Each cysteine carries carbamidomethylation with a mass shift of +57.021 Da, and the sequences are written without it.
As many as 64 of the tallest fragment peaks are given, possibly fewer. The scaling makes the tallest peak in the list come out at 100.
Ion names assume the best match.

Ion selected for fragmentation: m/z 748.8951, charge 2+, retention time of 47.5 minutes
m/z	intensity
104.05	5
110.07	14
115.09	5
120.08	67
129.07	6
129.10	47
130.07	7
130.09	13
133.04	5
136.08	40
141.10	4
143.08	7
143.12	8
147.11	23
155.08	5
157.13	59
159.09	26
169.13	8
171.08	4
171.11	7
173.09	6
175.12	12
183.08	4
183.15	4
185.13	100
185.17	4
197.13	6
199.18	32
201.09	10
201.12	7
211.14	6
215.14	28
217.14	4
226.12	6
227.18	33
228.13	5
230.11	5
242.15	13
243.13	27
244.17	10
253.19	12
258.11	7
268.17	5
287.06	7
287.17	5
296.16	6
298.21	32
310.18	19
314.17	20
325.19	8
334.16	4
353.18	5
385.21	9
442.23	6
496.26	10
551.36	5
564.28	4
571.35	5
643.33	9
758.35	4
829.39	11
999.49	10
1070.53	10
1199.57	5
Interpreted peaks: 147.11 -> y(1) +K, 310.18 -> y(2) +Y, 496.26 -> y(3) +W, 643.33 -> y(4) +F, 758.35 -> y(5) +D, 829.39 -> y(6) +A, 999.49 -> y(8) +GI, 1070.53 -> y(9) +A, 1199.57 -> y(10) +E, 185.13 -> b(2) +IA, 298.21 -> b(3) +I, 129.10 -> y(1)-H2O, 130.09 -> y(1)-NH3, 157.13 -> a(2), 129.07 -> int. AG, 143.12 -> int. GI-CO, 171.11 -> int. GI, 173.09 -> int. EA-CO, 183.08 -> int. EA-H2O, 201.09 -> int. EA, 215.14 -> int. IE-CO, 242.15 -> int. AGI, 243.13 -> int. IE, 258.11 -> int. EAG, 296.16 -> int. AIE-H2O, 314.17 -> int. AIE, 334.16 -> int. FW, 385.21 -> int. AIEA, 120.08 -> immonium F, 136.08 -> immonium Y, 159.09 -> immonium W
Possible sequences:
* IAIEAGIADFWYK	99%
Elemental formula: C73H105N15O19; Precursor mass error: +3.0 ppm; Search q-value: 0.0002; Observed mass: 1495.776 Da; Order not fixed by the main ion series: I1-A2, G6-I7

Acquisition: Organism: Vibrio anguillarum. Protease for the digest: trypsin. Fragmentation by HCD; spectra measured on Q Exactive.